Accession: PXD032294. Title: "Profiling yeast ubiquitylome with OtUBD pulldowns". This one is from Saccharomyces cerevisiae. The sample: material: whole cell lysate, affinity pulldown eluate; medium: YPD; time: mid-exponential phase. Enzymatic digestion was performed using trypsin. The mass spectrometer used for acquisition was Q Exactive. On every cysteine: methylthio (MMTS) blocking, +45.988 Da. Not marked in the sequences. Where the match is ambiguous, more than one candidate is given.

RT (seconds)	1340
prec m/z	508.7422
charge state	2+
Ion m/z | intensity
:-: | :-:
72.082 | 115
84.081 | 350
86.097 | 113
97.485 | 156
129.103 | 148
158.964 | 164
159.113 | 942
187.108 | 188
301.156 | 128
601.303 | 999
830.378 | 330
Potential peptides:
1. SVNDPSQNR (prob. 90%)
Theoretical neutral mass: 1015.4683 Da; Mass error: +1.5 ppm; Explained intensity: 74%; Source protein: DNA-directed RNA polymerase III subunit RPC5 (RPC37, P36121); Taxon: Saccharomyces cerevisiae
Fragment matches:
72.082: Imm-V
159.113: a2
187.108: b2
301.156: b3
601.303: y5
830.378: y7